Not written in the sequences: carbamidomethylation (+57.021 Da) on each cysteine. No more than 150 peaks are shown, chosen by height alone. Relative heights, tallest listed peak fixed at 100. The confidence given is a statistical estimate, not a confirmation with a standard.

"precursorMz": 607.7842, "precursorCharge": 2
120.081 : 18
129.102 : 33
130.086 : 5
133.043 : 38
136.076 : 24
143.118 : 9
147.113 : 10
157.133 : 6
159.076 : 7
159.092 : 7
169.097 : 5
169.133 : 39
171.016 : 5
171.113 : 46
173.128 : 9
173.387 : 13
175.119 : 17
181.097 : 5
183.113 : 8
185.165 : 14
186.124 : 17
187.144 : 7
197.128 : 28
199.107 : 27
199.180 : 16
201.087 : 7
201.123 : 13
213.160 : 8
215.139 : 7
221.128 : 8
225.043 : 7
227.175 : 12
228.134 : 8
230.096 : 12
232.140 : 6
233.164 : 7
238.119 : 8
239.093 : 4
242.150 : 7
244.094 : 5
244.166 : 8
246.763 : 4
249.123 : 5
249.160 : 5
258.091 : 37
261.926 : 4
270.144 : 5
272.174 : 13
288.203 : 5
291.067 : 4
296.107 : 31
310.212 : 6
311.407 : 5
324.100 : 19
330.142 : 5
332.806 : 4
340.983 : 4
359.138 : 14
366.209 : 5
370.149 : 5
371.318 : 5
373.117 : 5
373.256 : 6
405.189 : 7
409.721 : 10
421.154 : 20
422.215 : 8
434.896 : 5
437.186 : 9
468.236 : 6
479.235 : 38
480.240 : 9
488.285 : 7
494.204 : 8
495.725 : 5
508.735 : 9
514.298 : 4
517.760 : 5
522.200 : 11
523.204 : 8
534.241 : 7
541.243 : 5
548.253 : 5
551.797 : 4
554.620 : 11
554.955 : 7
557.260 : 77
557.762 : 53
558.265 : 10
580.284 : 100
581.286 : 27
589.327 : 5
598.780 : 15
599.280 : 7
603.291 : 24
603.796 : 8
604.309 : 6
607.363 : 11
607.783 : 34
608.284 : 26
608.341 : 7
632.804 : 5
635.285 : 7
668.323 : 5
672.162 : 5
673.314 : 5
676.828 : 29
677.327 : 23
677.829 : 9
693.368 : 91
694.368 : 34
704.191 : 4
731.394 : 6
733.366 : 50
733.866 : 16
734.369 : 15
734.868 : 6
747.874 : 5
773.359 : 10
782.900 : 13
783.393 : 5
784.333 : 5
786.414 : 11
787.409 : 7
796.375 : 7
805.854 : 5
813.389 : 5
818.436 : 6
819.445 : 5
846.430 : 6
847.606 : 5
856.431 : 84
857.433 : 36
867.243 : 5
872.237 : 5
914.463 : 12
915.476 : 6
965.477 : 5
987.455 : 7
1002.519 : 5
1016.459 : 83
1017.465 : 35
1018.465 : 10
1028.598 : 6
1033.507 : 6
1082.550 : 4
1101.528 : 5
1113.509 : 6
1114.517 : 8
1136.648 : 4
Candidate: TPCYITGW(kyn)GR
Confidence in the match: fairly confident, 90%
Elemental formula: C53H79N15O16S
Calculated monoisotopic mass: 1213.5550 Da
Matched intensity: 58%
Bond coverage: 9 of 9
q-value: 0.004
Measured neutral mass: 1213.554 Da
Order taken from the database: none
Assigned peaks: y1 = 175.119; y2 = 232.140; y3 = 422.215; y4 = 479.235; y5 = 580.284; y6 = 693.368; y7 = 856.431; y8 = 1016.459; y8++ = 508.735; y9 = 1113.509; y9++ = 557.260; b2 = 199.107; b3 = 359.138; b4 = 522.200; b5 = 635.285; y3-NH3 = 405.189; y9-H2O++ = 548.253; b2-H2O = 181.097; a2 = 171.113; a4 = 494.204; precursor-H2O++ = 598.780; precursor++ = 607.783; internal TG = 159.076; internal IT-CO = 187.144; internal IT-H2O = 197.128; internal IT = 215.139; internal PC-CO = 230.096; internal PC = 258.091; internal CY-CO = 296.107; internal CY = 324.100; internal PCY = 421.154; internal CYI = 437.186; internal PCYI = 534.241; imm. C(cam) = 133.043; imm. Y = 136.076; imm. W = 159.092; y4 13C = 480.240; b4 13C = 523.204; y9++ 13C = 557.762; y9++ 13C2 = 558.265; y5 13C = 581.286; precursor-H2O++ 13C = 599.280; precursor++ 13C = 608.284; y6 13C = 694.368; y7 13C = 857.433; y8 13C = 1017.465; y8 13C2 = 1018.465; y9 13C = 1114.517

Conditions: The sample: organism: human gut microbiota; material: fecal microbes (stool). Proteins were digested with trypsin. Instrument and fragmentation method: Orbitrap Fusion, HCD.